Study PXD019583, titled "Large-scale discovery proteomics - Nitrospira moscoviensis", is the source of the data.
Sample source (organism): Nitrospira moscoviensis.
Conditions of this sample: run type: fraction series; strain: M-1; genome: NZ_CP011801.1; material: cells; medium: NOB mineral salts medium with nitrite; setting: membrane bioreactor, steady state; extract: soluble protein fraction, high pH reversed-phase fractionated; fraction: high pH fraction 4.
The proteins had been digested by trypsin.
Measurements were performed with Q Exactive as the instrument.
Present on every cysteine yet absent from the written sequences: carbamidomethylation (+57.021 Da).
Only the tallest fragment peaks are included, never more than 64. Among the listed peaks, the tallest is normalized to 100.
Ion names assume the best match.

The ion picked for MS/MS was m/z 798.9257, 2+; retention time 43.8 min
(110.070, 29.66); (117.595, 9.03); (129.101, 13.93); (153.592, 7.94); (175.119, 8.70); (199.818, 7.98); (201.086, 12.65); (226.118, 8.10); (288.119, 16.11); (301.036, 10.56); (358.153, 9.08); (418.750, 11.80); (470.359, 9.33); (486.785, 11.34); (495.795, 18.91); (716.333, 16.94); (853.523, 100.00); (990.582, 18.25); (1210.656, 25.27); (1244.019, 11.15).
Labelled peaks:
| m/z | ion |
|---|---|
| 175.119 | y1 |
| 853.523 | y8 |
| 990.582 | y9 |
| 495.795 | y9^2 |
| 1210.656 | y11 |
| 201.086 | b2 |
| 288.119 | b3 |
| 418.750 | y8-NH3^2 |
| 226.118 | internal-PQ |
| 110.070 | imm(H) |
Proposed sequence: AESVGYHPQVILAGR - good, 90%
Calculated monoisotopic mass: 1595.8420 Da | Mass error: -3.2 ppm | Share of listed intensity explained: 70% | Bonds covered: 6 of 14 | From protein: UDP-glucose/GDP-mannose dehydrogenase family protein (NITMOv2_3370, A0A0K2GGL3) | Protein positions: 272-286 | Measured neutral mass: 1595.837 Da | Order not fixed by the main ion series: A1-E2, G5-Y6, P8-G14